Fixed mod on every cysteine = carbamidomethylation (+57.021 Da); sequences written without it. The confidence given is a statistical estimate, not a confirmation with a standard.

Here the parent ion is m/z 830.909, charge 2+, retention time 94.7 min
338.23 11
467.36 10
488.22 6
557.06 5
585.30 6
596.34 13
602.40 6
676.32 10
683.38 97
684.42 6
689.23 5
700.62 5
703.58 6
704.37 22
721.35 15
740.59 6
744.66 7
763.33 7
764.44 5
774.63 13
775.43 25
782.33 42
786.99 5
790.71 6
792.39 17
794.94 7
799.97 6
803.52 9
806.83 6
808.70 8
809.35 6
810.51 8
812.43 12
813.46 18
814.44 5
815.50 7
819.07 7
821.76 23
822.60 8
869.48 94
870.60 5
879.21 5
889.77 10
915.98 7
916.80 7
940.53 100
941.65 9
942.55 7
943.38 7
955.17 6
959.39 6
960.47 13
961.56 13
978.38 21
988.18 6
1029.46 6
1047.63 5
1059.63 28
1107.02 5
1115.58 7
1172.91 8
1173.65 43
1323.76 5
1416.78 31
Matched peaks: y5 (689.23); y10 (1173.65); y12 +GW (1416.78); y13^2+ +M (774.63); b4 (488.22); y9 or b10 (1059.63); precursor-H2O^2+ (821.76)
ID: IMGWNLASVSEEYR[Label:13C(6)] 45% / SLVERIMETNHGM[Oxidation]K 10% / other 45%
The evidence is split between these peptides.
Observed mass: 1659.803 Da

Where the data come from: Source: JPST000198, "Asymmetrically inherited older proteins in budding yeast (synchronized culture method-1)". The sample is from Saccharomyces cerevisiae. Peptides were produced with trypsin as the protease. Instrument used: LTQ Orbitrap. Fragment masses are of low resolution, good to about 0.5 m/z.